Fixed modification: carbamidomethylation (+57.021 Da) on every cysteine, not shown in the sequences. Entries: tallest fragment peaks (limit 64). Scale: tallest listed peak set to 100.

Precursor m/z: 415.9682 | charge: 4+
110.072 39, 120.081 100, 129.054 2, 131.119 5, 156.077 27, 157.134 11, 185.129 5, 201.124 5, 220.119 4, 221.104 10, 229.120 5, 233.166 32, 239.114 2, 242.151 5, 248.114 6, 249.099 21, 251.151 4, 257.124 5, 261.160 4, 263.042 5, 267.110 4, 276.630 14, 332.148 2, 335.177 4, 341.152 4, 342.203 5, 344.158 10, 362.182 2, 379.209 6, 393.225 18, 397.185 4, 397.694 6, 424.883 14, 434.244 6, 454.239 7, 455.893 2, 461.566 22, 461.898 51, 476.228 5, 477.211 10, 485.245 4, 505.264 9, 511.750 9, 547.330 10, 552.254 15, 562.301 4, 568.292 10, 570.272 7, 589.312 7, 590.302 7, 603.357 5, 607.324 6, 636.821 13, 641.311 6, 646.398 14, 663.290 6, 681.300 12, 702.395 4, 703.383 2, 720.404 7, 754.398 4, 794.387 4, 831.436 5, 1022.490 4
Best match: FIQHLDLIEHASTH
ID confidence: near certain, 99%
PTMs: none
Molecular formula: C75H113N21O22
Mass error: +4.1 ppm
Backbone bonds with an ion: 12 of 13
Protein match: Zinc finger and SCAN domain-containing protein 26 (ZSCAN26, Q16670)
Protein positions: 240-253
Assigned peaks: 110.072 immonium H | 120.081 immonium F | 156.077 y1 | 201.124 internal LD-CO | 229.120 internal LD | 233.166 a2 | 239.114 y2-H2O | 242.151 internal IQ | 249.099 internal EH-H2O | 251.151 internal HL | 257.124 y2 | 261.160 b2 | 267.110 internal EH | 276.630 y5++ | 332.148 y6-H2O++ | 341.152 y6++ | 342.203 internal LDL | 344.158 y3 | 379.209 internal IQH | 397.185 y4-H2O | 397.694 y7++ | 424.883 y11+++ | 434.244 b7++ | 454.239 y8++ | 505.264 y13+++ | 511.750 y9++ | 552.254 y5 | 568.292 y10++ | 636.821 y11++ | 663.290 y6-H2O | 681.300 y6 | 754.398 b6 | 794.387 y7 | 1022.490 y9

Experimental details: The biological material was derived from Homo sapiens. Method used for fragmentation: HCD.